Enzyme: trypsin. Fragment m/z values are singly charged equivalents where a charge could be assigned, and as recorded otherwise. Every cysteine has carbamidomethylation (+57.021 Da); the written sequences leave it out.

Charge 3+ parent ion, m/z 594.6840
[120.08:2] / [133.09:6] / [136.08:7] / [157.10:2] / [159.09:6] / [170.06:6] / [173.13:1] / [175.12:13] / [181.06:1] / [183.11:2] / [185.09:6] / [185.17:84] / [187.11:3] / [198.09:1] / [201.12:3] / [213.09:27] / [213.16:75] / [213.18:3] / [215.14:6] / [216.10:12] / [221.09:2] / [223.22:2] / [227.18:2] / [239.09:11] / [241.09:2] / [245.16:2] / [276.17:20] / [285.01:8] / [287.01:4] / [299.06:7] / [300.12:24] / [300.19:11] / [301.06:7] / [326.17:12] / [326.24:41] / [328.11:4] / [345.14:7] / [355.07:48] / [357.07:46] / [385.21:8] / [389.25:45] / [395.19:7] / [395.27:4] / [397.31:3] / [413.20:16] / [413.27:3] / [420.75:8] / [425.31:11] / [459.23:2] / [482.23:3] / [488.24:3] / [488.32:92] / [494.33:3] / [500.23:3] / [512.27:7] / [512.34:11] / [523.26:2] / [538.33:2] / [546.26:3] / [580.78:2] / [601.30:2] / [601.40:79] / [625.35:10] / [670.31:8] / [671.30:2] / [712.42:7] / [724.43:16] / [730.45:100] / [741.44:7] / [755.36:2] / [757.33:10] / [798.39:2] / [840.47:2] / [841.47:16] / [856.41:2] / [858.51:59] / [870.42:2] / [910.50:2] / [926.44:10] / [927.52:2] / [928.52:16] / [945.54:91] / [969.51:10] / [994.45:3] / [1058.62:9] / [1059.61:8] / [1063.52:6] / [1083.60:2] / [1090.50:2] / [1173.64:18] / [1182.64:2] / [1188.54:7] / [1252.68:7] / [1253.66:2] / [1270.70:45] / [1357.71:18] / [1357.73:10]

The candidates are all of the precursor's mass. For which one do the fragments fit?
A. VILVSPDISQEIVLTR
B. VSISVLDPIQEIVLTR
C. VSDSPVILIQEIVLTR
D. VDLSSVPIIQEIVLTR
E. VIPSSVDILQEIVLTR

Answer A: VILVSPDISQEIVLTR.

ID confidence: 0.99
Labelled peaks: 730.45 = y_6+, 488.32 = y_4+, 945.54 = y_8+, 185.17 = a_2+, 601.40 = y_5+, 213.16 = b_2+, 858.51 = y_7+, 389.25 = y_3+, 1270.70 = y_11+, 326.24 = b_3+, 213.09 = int PD, 300.12 = int SPD, 276.17 = y_2+, 1173.64 = y_10+, 413.20 = int SPDI, 928.52 = y_8-NH3+, 724.43 = b_7+, 841.47 = y_7-NH3+, 175.12 = y_1+, 216.10 = int SQ, 300.19 = int LVS, 512.34 = b_5+, 425.31 = b_4+, 1357.73 = y_12+, 1058.62 = y_9+, 420.75 = y_7-H2O++, 345.14 = int SQE, 1252.68 = y_11-H2O+, 185.09 = int SP, 215.14 = int LT, 494.33 = b_5-H2O+, 201.12 = int IS, 187.11 = int VS, 397.31 = a_4+, 1253.66 = y_11-NH3+, 157.10 = int SP-CO, 227.18 = int IL, 927.52 = y_8-H2O+, 183.11 = int IS-H2O, 198.09 = int SQ-H2O